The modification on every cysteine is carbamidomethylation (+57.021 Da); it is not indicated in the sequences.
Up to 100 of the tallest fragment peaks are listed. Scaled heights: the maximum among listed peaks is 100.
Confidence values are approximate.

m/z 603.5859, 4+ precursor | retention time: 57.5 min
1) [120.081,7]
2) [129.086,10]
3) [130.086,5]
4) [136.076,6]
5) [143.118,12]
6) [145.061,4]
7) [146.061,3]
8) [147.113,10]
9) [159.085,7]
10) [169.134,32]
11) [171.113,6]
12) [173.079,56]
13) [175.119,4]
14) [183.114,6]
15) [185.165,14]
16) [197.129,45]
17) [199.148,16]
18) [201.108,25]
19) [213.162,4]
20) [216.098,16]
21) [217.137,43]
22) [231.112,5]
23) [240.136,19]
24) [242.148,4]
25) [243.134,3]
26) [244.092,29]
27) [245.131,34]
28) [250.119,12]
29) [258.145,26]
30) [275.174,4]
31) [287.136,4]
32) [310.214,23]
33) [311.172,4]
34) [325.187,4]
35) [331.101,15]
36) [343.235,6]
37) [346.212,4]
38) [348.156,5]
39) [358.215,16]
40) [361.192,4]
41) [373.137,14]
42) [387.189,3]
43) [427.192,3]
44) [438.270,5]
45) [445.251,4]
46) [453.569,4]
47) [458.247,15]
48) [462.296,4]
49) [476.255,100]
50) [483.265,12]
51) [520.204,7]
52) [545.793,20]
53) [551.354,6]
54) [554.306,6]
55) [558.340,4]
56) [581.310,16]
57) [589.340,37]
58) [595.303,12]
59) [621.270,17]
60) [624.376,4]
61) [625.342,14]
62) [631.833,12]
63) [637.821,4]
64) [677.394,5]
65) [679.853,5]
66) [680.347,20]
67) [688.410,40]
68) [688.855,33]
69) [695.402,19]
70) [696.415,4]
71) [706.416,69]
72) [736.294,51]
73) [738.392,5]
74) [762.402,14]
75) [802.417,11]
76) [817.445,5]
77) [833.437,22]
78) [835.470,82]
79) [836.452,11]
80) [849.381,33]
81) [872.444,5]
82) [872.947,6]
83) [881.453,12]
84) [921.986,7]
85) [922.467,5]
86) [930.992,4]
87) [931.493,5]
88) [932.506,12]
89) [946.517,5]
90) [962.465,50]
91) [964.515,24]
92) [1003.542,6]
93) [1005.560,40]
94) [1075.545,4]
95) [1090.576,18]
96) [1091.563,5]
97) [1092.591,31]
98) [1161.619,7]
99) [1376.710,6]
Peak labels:
147.113 y1
275.174 y2
346.212 y3
483.265 y4
554.306 y5
625.342 y6
762.402 y7
833.437 y8
932.506 y9
1003.542 y10
1090.576 y11
545.793 y11++
1161.619 y12
581.310 y12++
631.833 y13++
1376.710 y14
688.855 y14++
738.392 y15++
802.417 y17++
881.453 y19++
930.992 y20++
242.148 b3
438.270 b5
551.354 b6
130.086 y1-NH3
258.145 y2-NH3
458.247 y9-NH3++
679.853 y14-H2O++
680.347 y14-NH3++
872.444 y19-H2O++
872.947 y19-NH3++
921.986 y20-H2O++
922.467 y20-NH3++
216.098 int(GTG)
287.136 int(NTA)
310.214 int(IPV)
931.493 y20++ isotope
Peptide: AGIPVIVGTGAVNTASAVAHAAHAQK
How sure: 99%
Molecular formula: C105H175N33O32
Bond coverage: 20 of 25
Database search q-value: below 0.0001
Species: Brucella abortus
Measured neutral mass: 2410.314 Da
Order not fixed by the main ion series: A1-I3, P4-V5, G8-T9, G10-A11

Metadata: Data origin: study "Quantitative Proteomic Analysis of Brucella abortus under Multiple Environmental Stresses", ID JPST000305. Organism of origin: Brucella abortus. Cells were washed, sonicated in lysis buffer, then proteins were reduced, alkylated and trypsin-digested in solution. Nano-LC C18, 195 min gradient, Q Exactive HF, data-dependent top-15 HCD, label-free quantification with Proteome Discoverer/SEQUEST. The sample: strain: 104-M; material: cells. Digestion protease: trypsin.